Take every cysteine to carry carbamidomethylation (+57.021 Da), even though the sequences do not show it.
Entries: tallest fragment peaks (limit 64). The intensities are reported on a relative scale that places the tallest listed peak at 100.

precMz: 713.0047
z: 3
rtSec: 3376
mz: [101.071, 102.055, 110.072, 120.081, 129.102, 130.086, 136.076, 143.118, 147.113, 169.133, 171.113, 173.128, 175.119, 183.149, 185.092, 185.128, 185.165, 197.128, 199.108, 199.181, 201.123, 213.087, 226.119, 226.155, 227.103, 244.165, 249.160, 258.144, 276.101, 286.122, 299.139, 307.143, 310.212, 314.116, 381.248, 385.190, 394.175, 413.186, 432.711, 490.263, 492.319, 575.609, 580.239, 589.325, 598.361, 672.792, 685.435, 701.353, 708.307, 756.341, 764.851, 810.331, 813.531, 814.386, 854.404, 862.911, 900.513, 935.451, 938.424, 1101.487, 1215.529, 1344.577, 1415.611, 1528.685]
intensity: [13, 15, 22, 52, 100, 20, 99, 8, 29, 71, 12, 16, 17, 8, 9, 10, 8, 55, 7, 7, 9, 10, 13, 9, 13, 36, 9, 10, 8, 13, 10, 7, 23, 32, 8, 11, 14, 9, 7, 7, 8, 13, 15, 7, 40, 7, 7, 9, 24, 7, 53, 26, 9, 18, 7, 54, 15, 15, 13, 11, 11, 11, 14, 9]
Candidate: no confident match

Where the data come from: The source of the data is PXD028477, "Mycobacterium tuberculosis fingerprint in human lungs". Species in the dataset: Homo sapiens and Mycobacterium tuberculosis H37Rv. Sample conditions: material: exhaled breath condensate; extract: total protein, trypsin digest. For digestion, trypsin was used. The data come from Q Exactive HF-X.